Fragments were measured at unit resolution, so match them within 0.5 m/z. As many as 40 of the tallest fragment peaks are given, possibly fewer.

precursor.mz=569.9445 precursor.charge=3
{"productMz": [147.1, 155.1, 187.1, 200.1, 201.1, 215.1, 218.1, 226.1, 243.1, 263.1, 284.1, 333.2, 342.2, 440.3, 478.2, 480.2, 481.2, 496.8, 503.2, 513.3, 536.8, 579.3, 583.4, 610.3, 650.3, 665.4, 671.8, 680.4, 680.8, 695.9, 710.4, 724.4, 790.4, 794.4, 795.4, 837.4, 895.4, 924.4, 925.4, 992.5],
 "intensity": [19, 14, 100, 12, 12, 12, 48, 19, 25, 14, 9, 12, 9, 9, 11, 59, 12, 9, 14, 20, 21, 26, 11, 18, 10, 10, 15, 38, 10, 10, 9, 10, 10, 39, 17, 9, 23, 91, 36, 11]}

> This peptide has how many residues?
It contains 13 residues.

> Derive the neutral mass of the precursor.
1706.812 Da, found by subtracting 1.00728 from the m/z and multiplying the difference by 3.

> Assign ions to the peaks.
y1 (147.1), b2 (243.1), b2-NH3 (226.1), b6-H2O (794.4), a2 (215.1), b6-H2O M+1 (795.4)

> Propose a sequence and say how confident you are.
- NQM[Oxidation]FFQLVES[Phospho]KIK	almost certain, 98%

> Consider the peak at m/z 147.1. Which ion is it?
The peak at m/z 147.1 belongs to y1, i.e. the last residue (K), charge 1+.

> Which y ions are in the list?
y1.

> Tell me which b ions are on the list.
b2.